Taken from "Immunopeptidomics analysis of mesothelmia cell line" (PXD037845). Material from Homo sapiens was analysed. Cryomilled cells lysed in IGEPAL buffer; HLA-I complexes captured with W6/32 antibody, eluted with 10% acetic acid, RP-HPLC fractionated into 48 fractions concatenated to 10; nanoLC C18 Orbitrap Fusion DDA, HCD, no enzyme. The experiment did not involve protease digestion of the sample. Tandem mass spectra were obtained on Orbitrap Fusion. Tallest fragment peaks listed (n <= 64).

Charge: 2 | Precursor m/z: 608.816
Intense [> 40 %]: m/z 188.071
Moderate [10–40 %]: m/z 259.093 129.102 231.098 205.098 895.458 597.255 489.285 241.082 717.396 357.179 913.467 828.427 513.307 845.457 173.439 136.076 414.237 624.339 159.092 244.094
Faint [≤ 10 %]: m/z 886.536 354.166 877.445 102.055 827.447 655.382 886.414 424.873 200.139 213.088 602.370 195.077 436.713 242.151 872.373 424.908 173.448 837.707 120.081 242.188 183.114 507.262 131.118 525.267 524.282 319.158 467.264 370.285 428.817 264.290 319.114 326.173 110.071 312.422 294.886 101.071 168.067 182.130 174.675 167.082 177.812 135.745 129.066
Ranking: {"EELQDLKGVW": 0.99}
Modified residues: none | Monoisotopic mass: 1215.6136 Da | Protein match: Cytoplasmic dynein 1 heavy chain 1 (DYNC1H1, Q14204) | Position in protein: 1324-1333 | Measured neutral mass: 1215.617 Da | Order taken from the database: K7-G8
Marked peaks: {"259.093": "b2", "231.098": "a2", "205.098": "y1", "895.458": "b8-H2O", "597.255": "b5-H2O", "489.285": "y4", "241.082": "b2-H2O", "717.396": "y6", "357.179": "int(LQD)", "913.467": "b8", "828.427": "y7-NH3", "845.457": "y7", "414.237": "int(DLKG)", "159.092": "Imm-W", "244.094": "int(QD)", "354.166": "b3-H2O", "102.055": "a1", "827.447": "y7-H2O", "602.370": "y5", "242.151": "int(LQ)", "242.188": "int(LK)", "101.071": "Imm-Q"}